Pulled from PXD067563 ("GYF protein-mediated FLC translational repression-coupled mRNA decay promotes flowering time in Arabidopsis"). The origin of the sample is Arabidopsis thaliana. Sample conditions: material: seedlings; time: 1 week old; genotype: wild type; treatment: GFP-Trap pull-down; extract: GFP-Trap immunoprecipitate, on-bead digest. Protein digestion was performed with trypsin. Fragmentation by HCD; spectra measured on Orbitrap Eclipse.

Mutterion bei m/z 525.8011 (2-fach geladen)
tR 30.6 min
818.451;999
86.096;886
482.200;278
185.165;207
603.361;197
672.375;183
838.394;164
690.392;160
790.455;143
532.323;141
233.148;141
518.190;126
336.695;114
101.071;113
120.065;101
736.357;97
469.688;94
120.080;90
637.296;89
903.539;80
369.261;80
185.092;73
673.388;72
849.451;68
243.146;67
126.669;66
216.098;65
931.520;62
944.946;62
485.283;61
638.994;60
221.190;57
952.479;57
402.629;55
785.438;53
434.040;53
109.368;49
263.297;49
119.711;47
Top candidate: RVIYASQIT
Estimated probability: 99%
Mods: none | Mass error: +0.7 ppm | Intensity explained: 62% | Bonds covered: 6 of 8 | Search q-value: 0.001 | From protein: Elongation factor 2 (LOS1, Q9ASR1) | Residues: 712-720 | Neutral mass: 1049.588 Da | Termini: one end was not made by the enzyme | Order not fixed by the main ion series: R1-I3
Annotation:
  818.451 b7
  86.096 immonium L/I
  603.361 b5
  672.375 b6-H2O
  690.392 b6
  790.455 a7
  532.323 b4
  233.148 y2
  336.695 b6-H2O++
  101.071 immonium Q
  120.065 y1
  903.539 a8
  369.261 b3
  216.098 int(SQ)
  931.520 b8